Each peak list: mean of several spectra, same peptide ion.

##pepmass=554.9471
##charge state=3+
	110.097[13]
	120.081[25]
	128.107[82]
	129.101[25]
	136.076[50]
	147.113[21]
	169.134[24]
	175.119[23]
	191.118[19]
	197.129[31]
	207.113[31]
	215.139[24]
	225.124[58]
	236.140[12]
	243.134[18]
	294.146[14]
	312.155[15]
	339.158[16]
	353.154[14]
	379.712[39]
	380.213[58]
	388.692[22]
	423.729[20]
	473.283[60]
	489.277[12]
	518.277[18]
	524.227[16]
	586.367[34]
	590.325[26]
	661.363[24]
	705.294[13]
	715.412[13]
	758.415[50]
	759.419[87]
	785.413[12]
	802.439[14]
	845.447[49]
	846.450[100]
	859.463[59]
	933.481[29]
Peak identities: y1 = 175.119; y4 = 473.283; y5 = 586.367; y6 = 715.412; y7 = 802.439; y8 = 859.463; b5 = 705.294; b5++ = 353.154; y7-NH3 = 785.413; b4-H2O = 524.227; imm Y = 136.076
Suggested sequence: M[+15.9949]EKHYVGSEIGQLR
Probability correct: 99%
Also possible: nothing close
Elemental formula: C71H115N21O23S
Calculated mass: 1661.8195 Da
Explained intensity: 24%
Cleavages seen: 7 of 13
Residues the ladder does not order: M1-Y5, G11-L13

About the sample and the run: The material is from Escherichia coli. Fragmentation: HCD.